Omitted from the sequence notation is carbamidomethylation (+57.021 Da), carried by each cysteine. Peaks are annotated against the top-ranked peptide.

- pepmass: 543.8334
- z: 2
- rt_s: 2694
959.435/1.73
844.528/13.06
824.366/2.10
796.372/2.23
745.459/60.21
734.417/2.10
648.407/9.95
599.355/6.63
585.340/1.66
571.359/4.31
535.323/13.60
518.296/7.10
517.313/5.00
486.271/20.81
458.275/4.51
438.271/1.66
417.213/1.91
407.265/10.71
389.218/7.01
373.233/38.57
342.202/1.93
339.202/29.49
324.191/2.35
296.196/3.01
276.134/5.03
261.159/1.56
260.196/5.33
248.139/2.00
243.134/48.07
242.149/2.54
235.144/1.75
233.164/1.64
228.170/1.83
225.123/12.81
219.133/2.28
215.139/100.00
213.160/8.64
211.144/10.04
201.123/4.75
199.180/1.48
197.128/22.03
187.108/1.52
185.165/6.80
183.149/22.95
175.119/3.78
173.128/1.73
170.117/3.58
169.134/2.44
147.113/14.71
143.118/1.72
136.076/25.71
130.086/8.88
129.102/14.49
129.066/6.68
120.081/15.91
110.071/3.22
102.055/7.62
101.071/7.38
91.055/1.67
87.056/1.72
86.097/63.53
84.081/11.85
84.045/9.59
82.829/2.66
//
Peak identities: imm. E-H2O (84.045) | imm. K-NH3 (84.081) | imm. L/I (86.097) | imm. Q (101.071) | a1 (102.055) | imm. F (120.081) | y1-H2O (129.102) | y1-NH3 (130.086) | y1 (147.113) | VP-CO internal (169.134) | PI-CO internal (183.149) | IV-CO internal (185.165) | VP internal (197.128) | PI internal (211.144) | IV internal (213.160) | a2 (215.139) | b2-H2O (225.123) | FL-CO internal (233.164) | IQ internal (242.149) | b2 (243.134) | QF-CO internal (248.139) | y2 (260.196) | FL internal (261.159) | QF internal (276.134) | b3-H2O (324.191) | PIQ internal (339.202) | b3 (342.202) | y6++ (373.233) | IQF internal (389.218) | y3 (407.265) | VPIQ internal (438.271) | PIQF internal (486.271) | y4-H2O (517.313) | y4-NH3 (518.296) | y4 (535.323) | PIQFL internal (599.355) | y5 (648.407) | y6 (745.459) | y7 (844.528)
Top hit: EIVPIQFLK
Probability: 0.99
PTMs: none | Cleavages seen: 7 of 8 | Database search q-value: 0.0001 | Protein match: Carboxynorspermidine synthase (LYS1, C7GAJ7) | Location: 300-308 | Organism: Roseburia intestinalis

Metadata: Organism: Roseburia intestinalis L1-82. The sample: strain: L1-82; genome: PRJNA30005; medium: YCFA with 0.5% glucose; time: mid-exponential phase. Enzyme used for proteolysis: trypsin. Fragment spectra were generated by HCD and measured on Q Exactive.